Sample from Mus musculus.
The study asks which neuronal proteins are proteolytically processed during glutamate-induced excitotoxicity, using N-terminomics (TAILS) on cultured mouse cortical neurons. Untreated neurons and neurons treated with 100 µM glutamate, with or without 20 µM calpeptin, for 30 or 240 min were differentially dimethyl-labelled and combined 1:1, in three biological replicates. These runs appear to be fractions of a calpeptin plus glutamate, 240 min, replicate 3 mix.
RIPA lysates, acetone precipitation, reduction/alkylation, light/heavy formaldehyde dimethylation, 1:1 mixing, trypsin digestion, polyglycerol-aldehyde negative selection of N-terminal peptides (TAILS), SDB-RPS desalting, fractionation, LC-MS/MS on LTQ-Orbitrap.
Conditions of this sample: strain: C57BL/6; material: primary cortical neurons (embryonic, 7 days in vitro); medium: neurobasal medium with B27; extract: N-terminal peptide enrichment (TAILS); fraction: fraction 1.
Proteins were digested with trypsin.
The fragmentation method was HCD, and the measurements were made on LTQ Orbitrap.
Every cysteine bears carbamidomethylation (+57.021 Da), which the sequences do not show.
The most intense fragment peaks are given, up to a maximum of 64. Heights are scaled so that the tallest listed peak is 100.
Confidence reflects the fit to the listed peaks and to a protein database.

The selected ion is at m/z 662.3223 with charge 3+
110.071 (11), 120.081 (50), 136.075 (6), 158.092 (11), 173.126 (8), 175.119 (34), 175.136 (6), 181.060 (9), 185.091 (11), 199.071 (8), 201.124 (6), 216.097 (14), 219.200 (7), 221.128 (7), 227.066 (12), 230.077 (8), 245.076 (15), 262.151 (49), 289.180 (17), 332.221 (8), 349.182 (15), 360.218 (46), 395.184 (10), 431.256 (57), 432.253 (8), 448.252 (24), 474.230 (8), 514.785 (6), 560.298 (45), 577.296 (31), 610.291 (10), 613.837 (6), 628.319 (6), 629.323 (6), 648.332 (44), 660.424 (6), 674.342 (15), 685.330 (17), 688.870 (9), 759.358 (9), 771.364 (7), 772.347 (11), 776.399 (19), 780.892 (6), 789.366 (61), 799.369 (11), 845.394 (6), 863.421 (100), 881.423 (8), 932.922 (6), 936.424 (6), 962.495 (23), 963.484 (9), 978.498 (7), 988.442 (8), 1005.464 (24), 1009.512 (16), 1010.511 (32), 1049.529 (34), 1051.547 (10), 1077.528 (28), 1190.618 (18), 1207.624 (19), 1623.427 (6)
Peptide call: [+32.0564]-AANAAENDFSVSQAEVSSR (prob. 90%)
Formula: C81H125[2H]4N25O33 | Theoretical neutral mass: 1983.9436 Da | Bonds covered: 17 of 18 | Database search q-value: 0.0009 | Source protein: ATP-binding cassette sub-family F member 1 (Abcf1, Q6P542) | Protein positions: 268-286 | Measured neutral mass: 1983.945 Da
Marked peaks: 175.119 [y1], 262.151 [y2], 349.182 [y3], 448.252 [y4], 577.296 [y5], 648.332 [y6], 776.399 [y7], 863.421 [y8], 962.495 [y9], 1049.529 [y10], 175.136 [b2], 289.180 [b3], 360.218 [b4], 431.256 [b5], 560.298 [b6], 674.342 [b7], 789.366 [b8], 936.424 [b9], 158.092 [y1-NH3], 759.358 [y7-NH3], 932.922 [y18-NH3++], 771.364 [b8-H2O], 772.347 [b8-NH3], 1005.464 [b10-H2O], 332.221 [a4], 216.097 [internal SQ], 230.077 [internal ND], 120.081 [immonium F]